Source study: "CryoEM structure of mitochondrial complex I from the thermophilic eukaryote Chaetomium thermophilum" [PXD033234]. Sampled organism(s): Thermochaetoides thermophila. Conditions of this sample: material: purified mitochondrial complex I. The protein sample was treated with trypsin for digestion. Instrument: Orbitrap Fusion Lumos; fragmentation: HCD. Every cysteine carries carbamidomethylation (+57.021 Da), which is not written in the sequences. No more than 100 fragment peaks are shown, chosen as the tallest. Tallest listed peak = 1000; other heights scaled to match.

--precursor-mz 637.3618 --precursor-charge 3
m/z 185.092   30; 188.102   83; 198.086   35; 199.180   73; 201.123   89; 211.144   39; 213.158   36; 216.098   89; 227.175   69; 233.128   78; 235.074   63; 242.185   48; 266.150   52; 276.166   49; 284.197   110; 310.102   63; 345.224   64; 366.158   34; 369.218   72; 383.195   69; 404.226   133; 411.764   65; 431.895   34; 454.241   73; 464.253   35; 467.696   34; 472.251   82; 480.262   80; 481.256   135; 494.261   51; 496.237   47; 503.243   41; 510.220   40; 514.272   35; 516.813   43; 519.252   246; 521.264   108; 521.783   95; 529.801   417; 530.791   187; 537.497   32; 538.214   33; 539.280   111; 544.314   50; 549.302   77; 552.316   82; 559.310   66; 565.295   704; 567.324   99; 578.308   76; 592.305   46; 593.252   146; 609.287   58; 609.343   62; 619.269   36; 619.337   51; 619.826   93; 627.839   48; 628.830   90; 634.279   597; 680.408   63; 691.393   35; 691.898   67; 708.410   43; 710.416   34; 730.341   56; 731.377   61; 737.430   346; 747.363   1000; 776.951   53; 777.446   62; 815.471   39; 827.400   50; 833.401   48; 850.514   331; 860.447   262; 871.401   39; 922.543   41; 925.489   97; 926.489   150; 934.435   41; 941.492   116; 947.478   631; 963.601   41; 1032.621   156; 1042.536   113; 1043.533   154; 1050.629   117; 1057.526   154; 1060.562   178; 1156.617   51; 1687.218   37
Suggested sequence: GLLKPGNGLLSILDDQTR
Est. probability: 0.99
Mods: none
Calculated monoisotopic mass: 1909.0633 Da
Error: +0.2 ppm
Matched intensity: 51%
From protein: chitin synthase (CTHT_0030070, G0S3N9)
Residues: 459-476
Taxon: Chaetomium thermophilum
Measured neutral mass: 1909.064 Da
Stretches of unproven order: G1-L3, K4-N7, T17-R18
Matched peaks:
747.36,y6
947.48,y8
634.28,y5
737.43,b8
850.51,b9
860.45,y7
519.25,y4
530.79,y9^2
1060.56,y9
1032.62,b11-H2O
1043.53,y9-NH3
404.23,y3
1050.63,b11
284.20,b3
521.78,y9-H2O^2
201.12,int LS
552.32,int PGNGLL
199.18,int LL-CO
369.22,b8^2
227.18,int LL
680.41,b7
730.34,y6-NH3
1156.62,y10-NH3
276.17,y2
242.19,int LK
516.81,b11-H2O^2
963.60,b10